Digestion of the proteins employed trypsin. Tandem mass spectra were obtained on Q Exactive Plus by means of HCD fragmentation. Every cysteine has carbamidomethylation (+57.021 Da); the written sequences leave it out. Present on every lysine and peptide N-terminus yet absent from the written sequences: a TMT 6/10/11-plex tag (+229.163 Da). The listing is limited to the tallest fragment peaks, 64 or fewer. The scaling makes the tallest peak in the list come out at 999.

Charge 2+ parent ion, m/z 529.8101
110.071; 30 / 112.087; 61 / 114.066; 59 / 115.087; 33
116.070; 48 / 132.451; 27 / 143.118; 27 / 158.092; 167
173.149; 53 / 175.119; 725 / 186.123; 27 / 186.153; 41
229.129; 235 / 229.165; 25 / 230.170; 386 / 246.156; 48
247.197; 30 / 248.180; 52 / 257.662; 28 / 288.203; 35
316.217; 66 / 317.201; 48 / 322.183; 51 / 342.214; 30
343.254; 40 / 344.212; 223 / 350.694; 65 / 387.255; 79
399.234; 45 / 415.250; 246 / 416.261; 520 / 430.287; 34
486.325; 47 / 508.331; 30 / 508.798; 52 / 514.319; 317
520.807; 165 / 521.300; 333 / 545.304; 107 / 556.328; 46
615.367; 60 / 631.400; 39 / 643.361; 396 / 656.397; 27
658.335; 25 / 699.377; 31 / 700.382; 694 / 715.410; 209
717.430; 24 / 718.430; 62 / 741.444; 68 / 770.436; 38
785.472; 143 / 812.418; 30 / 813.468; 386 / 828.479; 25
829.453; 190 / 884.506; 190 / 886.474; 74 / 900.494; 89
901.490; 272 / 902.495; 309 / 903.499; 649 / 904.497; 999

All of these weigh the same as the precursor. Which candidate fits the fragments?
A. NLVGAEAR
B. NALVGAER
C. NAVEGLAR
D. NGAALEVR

Best fit: C

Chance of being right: 99%
Marked peaks:
| m/z | ion |
|---|---|
| 175.119 | y1 |
| 700.382 | b5 |
| 416.261 | y4 |
| 643.361 | b4 |
| 813.468 | b6 |
| 230.170 | tag ion |
| 521.300 | prec-NH3 2+ |
| 514.319 | b3 |
| 415.250 | b2 |
| 229.129 | y2-NH3 |
| 344.212 | b1 |
| 715.410 | y7 |
| 884.506 | b7 |
| 158.092 | y1-NH3 |
| 520.807 | prec-H2O 2+ |
| 785.472 | a6 |
| 545.304 | y5 |
| 387.255 | a2 |
| 316.217 | a1 |
| 112.087 | Imm-R-NH3 |
| 615.367 | a4 |
| 246.156 | y2 |
| 486.325 | a3 |
| 399.234 | y4-NH3 |
| 342.214 | y3-NH3 |